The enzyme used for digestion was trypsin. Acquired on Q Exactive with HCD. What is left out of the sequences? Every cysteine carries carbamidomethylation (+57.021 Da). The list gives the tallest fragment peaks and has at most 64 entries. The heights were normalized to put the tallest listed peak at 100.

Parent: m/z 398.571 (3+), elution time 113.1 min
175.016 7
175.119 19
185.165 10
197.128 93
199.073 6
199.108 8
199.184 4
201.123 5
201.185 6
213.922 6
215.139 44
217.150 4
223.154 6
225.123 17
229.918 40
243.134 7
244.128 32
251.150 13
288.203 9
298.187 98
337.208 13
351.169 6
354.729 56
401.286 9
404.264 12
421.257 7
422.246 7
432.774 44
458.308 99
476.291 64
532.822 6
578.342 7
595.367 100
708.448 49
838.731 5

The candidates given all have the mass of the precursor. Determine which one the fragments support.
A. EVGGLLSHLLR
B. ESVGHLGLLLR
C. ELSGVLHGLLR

Best fit: C
b and y ions with a match: 4 for A, 4 for B and 12 for C.

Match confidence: very high, 99%
Annotation: y1 = 175.119 | internal-LS = 201.123 | a2 = 215.139 | internal-LH-CO = 223.154 | b2-H2O = 225.123 | b2 = 243.134 | internal-SGV = 244.128 | internal-LH = 251.150 | y2 = 288.203 | y5 2+ = 298.187 | y6 2+ = 354.729 | y3 = 401.286 | y7 2+ = 404.264 | internal-LHGL = 421.257 | y8 2+ = 432.774 | y4 = 458.308 | y9 2+ = 476.291 | y5-NH3 = 578.342 | y5 = 595.367 | y6 = 708.448